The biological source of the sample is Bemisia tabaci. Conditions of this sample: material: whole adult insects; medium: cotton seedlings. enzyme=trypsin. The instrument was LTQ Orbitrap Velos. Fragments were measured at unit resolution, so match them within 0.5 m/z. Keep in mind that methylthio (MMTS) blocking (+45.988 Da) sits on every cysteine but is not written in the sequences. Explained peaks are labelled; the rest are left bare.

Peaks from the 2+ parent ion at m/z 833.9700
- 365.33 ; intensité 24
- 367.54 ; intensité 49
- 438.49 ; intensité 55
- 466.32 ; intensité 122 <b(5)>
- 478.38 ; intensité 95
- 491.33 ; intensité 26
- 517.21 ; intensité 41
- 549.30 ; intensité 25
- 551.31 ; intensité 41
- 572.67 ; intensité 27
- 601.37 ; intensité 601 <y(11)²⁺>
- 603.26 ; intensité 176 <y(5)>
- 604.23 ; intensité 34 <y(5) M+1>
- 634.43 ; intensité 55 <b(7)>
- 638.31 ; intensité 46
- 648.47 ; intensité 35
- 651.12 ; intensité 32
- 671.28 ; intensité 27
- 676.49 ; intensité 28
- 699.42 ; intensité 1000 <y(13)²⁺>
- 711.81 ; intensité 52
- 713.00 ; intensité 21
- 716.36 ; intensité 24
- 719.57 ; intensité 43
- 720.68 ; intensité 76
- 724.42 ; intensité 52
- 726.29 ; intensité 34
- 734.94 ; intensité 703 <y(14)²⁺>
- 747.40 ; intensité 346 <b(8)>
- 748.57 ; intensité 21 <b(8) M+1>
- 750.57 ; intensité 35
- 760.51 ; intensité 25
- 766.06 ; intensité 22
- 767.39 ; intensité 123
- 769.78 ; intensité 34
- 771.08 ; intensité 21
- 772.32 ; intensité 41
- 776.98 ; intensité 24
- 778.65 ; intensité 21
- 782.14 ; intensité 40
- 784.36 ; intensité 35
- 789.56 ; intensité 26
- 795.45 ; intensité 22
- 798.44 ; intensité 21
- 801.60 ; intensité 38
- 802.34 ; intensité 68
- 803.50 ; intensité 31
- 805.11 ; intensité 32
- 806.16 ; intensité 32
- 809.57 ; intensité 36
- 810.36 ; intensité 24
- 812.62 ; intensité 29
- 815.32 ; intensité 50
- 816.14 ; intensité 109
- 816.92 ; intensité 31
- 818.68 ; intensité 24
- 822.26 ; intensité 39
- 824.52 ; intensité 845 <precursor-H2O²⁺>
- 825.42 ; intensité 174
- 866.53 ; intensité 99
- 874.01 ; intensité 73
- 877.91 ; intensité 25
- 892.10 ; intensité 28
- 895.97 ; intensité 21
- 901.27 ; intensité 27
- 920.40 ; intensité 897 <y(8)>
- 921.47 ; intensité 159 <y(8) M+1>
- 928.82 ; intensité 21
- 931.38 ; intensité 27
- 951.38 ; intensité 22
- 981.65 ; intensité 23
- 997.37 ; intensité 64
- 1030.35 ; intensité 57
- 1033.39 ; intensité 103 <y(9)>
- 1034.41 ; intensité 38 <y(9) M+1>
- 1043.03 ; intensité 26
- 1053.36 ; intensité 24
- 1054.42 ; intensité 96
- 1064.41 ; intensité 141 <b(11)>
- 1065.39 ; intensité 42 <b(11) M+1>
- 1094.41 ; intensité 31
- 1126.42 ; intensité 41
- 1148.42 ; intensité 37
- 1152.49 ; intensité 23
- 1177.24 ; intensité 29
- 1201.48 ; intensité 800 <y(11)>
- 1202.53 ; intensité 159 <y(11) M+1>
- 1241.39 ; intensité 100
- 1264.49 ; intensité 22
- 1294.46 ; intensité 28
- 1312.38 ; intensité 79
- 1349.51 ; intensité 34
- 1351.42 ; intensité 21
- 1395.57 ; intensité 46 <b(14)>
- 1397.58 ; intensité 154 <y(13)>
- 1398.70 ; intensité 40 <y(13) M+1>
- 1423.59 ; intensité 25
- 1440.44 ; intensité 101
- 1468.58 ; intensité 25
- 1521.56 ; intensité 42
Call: VVAPVPALPGYPYAPR
Match confidence: confident
Modifications: none; Chemical formula: C81H123N19O19; Matched intensity: 66%; Backbone bonds with an ion: 7 of 15; From protein: Cuticle protein (BEMITA_LOCUS4224, A0A9P0CC31); Species: Bemisia tabaci; Neutral mass: 1665.925 Da; Residues the ladder does not order: P4-V5, P6-A7, P9-Y11, P12-A14, P15-R16